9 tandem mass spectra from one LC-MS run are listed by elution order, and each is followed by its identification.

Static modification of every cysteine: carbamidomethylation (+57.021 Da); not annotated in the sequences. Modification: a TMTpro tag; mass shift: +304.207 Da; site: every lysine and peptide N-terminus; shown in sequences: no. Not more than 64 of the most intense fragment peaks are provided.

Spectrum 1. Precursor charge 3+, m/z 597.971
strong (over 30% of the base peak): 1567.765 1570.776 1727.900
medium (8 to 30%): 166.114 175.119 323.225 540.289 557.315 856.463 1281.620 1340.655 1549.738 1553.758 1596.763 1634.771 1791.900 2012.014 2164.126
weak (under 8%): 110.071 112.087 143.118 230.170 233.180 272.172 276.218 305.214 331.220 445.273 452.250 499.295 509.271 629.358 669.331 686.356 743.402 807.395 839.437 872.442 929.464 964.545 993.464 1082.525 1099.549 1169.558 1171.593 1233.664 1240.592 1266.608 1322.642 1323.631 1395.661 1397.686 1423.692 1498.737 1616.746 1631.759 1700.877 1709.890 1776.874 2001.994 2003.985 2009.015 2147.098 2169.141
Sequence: M(+15.99)GPSGGEGIEPERR - secure
Annotated peaks:
- 112.087: imm(R-NH3)
- 166.114: y2++
- 175.119: y1
- 305.214: cleaved tag
- 331.220: y2
- 445.273: b2-CH4SO
- 452.250: b1
- 509.271: b2
- 540.289: y4-NH3
- 557.315: y4
- 629.358: b4-CH4SO
- 669.331: y5-NH3
- 686.356: y5
- 743.402: b6-CH4SO
- 807.395: b6
- 839.437: y7-NH3
- 856.463: y7
- 872.442: b7-CH4SO
- 929.464: b8-CH4SO
- 993.464: b8
- 1082.525: y10-NH3
- 1099.549: y10
- 1169.558: y11-NH3
- 1171.593: b10-CH4SO
- 1266.608: y12-NH3
- 1322.642: y13-H2O
- 1323.631: y13-NH3
- 1340.655: y13
- 1397.686: b12-CH4SO
- 1791.900: parent

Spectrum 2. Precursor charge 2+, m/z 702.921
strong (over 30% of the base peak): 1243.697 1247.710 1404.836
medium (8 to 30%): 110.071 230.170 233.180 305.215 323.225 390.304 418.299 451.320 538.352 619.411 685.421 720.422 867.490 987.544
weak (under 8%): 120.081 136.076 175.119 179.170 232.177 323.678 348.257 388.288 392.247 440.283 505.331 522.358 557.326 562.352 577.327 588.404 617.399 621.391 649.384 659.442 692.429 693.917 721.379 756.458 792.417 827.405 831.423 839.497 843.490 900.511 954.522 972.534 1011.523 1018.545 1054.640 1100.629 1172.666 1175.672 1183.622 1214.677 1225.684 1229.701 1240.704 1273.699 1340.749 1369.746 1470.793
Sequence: ISGSAFSK - secure
Annotated peaks:
- 120.081: imm(F)
- 305.215: cleaved tag
- 390.304: a1
- 418.299: b1
- 451.320: y1
- 505.331: b2
- 538.352: y2
- 562.352: b3
- 621.391: a4
- 649.384: b4
- 685.421: y3
- 692.429: a5
- 693.917: parent-H2O++
- 720.422: b5
- 756.458: y4
- 839.497: a6
- 843.490: y5
- 867.490: b6
- 900.511: y6
- 954.522: b7
- 987.544: y7
- 1404.836: parent

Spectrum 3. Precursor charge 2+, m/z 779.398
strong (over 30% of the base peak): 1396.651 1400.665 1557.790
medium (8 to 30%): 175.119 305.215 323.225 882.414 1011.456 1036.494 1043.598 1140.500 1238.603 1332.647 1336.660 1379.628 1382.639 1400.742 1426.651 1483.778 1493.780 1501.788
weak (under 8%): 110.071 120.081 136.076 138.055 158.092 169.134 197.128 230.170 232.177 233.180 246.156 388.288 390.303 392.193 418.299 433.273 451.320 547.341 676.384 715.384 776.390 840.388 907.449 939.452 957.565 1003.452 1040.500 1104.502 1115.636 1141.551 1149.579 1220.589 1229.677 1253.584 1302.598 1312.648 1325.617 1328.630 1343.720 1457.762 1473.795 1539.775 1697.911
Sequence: IEEACEIYAR - probable
Annotated peaks:
- 136.076: imm(Y)
- 158.092: y1-NH3
- 175.119: y1
- 246.156: y2
- 305.215: cleaved tag
- 390.303: a1
- 392.193: y3-NH3
- 418.299: b1
- 547.341: b2
- 676.384: b3
- 882.414: y7
- 907.449: b5
- 1011.456: y8
- 1036.494: b6
- 1140.500: y9
- 1149.579: b7
- 1312.648: b8
- 1557.790: parent

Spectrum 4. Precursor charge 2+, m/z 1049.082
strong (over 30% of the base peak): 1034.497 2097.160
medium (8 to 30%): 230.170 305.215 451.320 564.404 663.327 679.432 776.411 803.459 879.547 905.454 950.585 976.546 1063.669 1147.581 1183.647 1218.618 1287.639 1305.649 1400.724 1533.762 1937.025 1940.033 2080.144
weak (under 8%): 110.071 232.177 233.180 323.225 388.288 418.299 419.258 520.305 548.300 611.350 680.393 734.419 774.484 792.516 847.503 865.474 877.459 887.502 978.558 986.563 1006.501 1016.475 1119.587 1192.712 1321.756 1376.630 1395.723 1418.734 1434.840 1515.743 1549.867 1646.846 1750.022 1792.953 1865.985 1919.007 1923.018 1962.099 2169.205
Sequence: NEDLEEIASIDLK - secure
Annotated peaks:
- 305.215: cleaved tag
- 419.258: b1
- 451.320: y1
- 520.305: a2
- 548.300: b2
- 564.404: y2
- 663.327: b3
- 679.432: y3
- 776.411: b4
- 792.516: y4
- 877.459: a5
- 879.547: y5
- 905.454: b5
- 950.585: y6
- 1006.501: a6
- 1034.497: b6
- 1063.669: y7
- 1119.587: a7
- 1147.581: b7
- 1192.712: y8
- 1218.618: b8
- 1287.639: b9-H2O
- 1305.649: b9
- 1321.756: y9
- 1400.724: b10-H2O
- 1418.734: b10
- 1434.840: y10
- 1515.743: b11-H2O
- 1533.762: b11
- 1549.867: y11
- 1646.846: b12
- 2097.160: parent

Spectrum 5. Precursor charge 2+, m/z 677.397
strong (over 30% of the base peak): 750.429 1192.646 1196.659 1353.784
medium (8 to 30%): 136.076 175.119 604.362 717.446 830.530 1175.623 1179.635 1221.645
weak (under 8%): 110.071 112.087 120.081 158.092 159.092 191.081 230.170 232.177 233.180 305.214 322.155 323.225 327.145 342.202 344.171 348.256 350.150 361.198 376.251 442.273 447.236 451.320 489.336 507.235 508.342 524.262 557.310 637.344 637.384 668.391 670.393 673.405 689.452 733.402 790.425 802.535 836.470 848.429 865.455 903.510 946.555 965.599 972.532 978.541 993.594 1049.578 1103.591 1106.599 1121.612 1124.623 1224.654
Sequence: AIDLLYWR - secure
Annotated peaks:
- 112.087: imm(R-NH3)
- 136.076: imm(Y)
- 158.092: y1-NH3
- 159.092: imm(W)
- 175.119: y1
- 305.214: cleaved tag
- 342.202: internal IDL
- 344.171: y2-NH3
- 348.256: a1
- 361.198: y2
- 376.251: b1
- 489.336: b2
- 507.235: y3-NH3
- 524.262: y3
- 604.362: b3
- 637.344: y4
- 668.391: parent-H2O++
- 689.452: a4
- 717.446: b4
- 733.402: y5-NH3
- 750.429: y5
- 802.535: a5
- 830.530: b5
- 848.429: y6-NH3
- 865.455: y6
- 965.599: a6
- 978.541: y7
- 993.594: b6
- 1353.784: parent

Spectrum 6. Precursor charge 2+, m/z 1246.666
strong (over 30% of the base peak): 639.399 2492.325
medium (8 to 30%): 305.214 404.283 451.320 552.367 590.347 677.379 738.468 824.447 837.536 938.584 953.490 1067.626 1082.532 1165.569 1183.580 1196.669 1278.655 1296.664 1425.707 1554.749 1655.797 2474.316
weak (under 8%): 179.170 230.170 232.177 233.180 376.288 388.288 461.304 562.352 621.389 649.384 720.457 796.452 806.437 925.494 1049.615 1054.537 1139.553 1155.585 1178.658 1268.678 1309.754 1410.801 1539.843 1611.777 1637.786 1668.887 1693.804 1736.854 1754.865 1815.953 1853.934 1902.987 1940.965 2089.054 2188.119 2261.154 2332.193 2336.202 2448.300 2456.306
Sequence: VGESFEETLEETVVSTK - secure
Annotated peaks:
- 305.214: cleaved tag
- 376.288: a1
- 404.283: b1
- 451.320: y1
- 461.304: b2
- 552.367: y2
- 562.352: a3
- 590.347: b3
- 621.389: y3-H2O
- 639.399: y3
- 649.384: a4
- 677.379: b4
- 720.457: y4-H2O
- 738.468: y4
- 796.452: a5
- 806.437: b5-H2O
- 824.447: b5
- 837.536: y5
- 925.494: a6
- 938.584: y6
- 953.490: b6
- 1049.615: y7-H2O
- 1054.537: a7
- 1067.626: y7
- 1082.532: b7
- 1155.585: a8
- 1165.569: b8-H2O
- 1178.658: y8-H2O
- 1183.580: b8
- 1196.669: y8
- 1278.655: b9-H2O
- 1296.664: b9
- 1309.754: y9
- 1410.801: y10
- 1425.707: b10
- 1539.843: y11
- 1554.749: b11
- 1637.786: b12-H2O
- 1655.797: b12
- 1668.887: y12
- 1736.854: b13-H2O
- 1754.865: b13
- 1815.953: y13
- 1853.934: b14
- 1902.987: y14
- 1940.965: b15
- 2089.054: y16
- 2492.325: parent

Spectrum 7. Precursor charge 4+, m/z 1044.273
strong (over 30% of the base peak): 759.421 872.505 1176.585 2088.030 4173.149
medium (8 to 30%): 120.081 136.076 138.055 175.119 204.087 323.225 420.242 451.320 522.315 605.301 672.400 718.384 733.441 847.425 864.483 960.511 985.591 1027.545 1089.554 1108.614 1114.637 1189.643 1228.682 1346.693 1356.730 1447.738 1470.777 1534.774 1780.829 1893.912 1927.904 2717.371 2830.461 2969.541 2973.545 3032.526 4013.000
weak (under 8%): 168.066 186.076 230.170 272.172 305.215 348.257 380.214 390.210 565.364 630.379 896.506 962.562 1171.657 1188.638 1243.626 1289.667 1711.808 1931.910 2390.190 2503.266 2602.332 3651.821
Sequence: DPLELLEGGGQGAGGAQADVGSQDLSTGLSELEINTSQR - secure
Annotated peaks:
- 175.119: y1
- 305.215: cleaved tag
- 390.210: y3
- 420.242: b1
- 605.301: y5
- 630.379: b3
- 718.384: y6
- 759.421: b4
- 847.425: y7
- 872.505: b5
- 960.511: y8
- 985.591: b6
- 1089.554: y9
- 1114.637: b7
- 1171.657: b8
- 1176.585: y10
- 1228.682: b9
- 1289.667: y11
- 1346.693: y12
- 1447.738: y13
- 1470.777: b12
- 1534.774: y14

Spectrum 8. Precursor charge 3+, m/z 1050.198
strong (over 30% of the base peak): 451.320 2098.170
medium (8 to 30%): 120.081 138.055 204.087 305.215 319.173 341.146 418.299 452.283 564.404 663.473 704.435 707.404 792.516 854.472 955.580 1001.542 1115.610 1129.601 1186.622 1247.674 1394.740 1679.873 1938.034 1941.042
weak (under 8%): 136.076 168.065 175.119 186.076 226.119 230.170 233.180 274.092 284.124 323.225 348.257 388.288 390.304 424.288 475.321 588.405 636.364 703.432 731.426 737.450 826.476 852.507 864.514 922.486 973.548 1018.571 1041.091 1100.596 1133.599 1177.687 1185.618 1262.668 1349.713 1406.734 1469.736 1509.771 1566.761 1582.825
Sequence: FPSAFFQGPADLCGSFCYEVLK - secure
Annotated peaks:
- 120.081: imm(F)
- 136.076: imm(Y)
- 226.119: internal GPA
- 284.124: internal PAD
- 305.215: cleaved tag
- 341.146: internal GPAD
- 424.288: a1
- 451.320: y1
- 452.283: b1
- 564.404: y2
- 636.364: b3
- 663.473: y3
- 707.404: b4
- 792.516: y4
- 826.476: a5
- 854.472: b5
- 955.580: y5
- 973.548: a6
- 1001.542: b6
- 1115.610: y6
- 1129.601: b7
- 1186.622: b8
- 1262.668: y7
- 1349.713: y8
- 1406.734: y9
- 1469.736: b11
- 1566.761: y10
- 1582.825: b12

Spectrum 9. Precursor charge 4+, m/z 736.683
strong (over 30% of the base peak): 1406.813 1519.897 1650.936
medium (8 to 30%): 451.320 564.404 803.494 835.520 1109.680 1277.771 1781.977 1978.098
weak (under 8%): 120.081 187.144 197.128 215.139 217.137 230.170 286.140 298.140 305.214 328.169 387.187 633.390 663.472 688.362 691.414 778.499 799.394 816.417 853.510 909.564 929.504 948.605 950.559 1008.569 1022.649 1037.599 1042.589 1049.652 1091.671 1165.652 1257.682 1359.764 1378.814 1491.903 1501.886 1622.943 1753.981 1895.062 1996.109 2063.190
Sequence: KGDLSPAELMMLTIGDVIK - secure
Annotated peaks:
- 187.144: internal LT-CO
- 197.128: internal LT-H2O
- 215.139: internal LT
- 286.140: internal GDL
- 298.140: internal PAE
- 305.214: cleaved tag
- 387.187: internal TIGD
- 451.320: y1
- 564.404: y2
- 663.472: y3
- 778.499: y4
- 835.520: y5
- 909.564: b3
- 948.605: y6
- 1022.649: b4
- 1049.652: y7
- 1091.671: b5-H2O
- 1109.680: b5
- 1277.771: b7
- 1378.814: a8
- 1406.813: b8
- 1491.903: a9
- 1501.886: b9-H2O
- 1519.897: b9
- 1622.943: a10
- 1650.936: b10
- 1753.981: a11
- 1781.977: b11
- 1895.062: b12
- 1978.098: b13-H2O
- 1996.109: b13

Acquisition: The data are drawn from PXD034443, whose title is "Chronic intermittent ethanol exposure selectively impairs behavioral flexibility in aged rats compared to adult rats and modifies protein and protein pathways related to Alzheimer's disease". Material from Rattus norvegicus was analysed. Proteins were digested with trypsin. These spectra were measured on Q Exactive HF.